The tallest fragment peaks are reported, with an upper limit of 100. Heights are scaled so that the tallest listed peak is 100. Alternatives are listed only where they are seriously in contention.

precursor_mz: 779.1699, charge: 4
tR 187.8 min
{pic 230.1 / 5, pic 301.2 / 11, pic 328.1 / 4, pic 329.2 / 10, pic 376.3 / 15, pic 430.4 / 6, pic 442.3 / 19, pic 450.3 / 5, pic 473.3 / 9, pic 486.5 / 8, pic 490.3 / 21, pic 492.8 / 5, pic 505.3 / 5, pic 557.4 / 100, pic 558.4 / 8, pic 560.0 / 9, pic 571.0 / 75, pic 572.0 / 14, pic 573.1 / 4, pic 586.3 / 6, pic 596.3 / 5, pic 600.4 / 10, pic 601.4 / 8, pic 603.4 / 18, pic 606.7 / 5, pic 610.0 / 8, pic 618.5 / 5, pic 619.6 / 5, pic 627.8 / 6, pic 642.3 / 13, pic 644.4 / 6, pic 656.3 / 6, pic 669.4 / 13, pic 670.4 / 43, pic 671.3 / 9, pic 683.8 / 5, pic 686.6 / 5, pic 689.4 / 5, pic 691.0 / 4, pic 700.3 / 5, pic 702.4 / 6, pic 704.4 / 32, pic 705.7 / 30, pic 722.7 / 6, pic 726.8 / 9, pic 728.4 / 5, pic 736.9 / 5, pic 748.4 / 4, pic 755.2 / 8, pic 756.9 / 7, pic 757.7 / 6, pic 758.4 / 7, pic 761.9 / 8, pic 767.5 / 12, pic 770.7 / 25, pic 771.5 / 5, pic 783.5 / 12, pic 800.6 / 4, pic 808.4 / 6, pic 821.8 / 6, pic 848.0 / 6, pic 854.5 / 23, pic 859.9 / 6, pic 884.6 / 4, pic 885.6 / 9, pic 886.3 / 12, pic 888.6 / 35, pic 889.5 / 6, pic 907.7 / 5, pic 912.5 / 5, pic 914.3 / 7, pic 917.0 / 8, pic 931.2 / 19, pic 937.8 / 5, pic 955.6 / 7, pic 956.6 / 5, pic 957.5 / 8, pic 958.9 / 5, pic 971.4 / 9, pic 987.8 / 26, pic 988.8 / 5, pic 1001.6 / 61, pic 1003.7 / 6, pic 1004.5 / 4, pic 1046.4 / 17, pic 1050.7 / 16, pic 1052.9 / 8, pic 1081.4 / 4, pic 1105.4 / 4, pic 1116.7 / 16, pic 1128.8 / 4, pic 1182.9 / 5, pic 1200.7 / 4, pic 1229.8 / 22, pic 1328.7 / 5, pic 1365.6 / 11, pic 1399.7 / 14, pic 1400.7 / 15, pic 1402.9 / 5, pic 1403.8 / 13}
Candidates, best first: not identified
Observed mass: 3112.650 Da

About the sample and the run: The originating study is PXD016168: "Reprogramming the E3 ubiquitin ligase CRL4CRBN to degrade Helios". The origin of the sample is Homo sapiens. The sample: run type: fraction series; strain: Jurkat; material: cells; health: T-cell acute lymphoblastic leukemia cell line; time: 4 hours; tmt channels: vehicle (DMSO) x3, ALV1 1 µM, ALV2 1 µM; fraction: 2. Proteins were subjected to digestion with trypsin. The fragmentation method was CID, and the measurements were made on Orbitrap Fusion Lumos. Fragment m/z values are accurate only to about 0.5.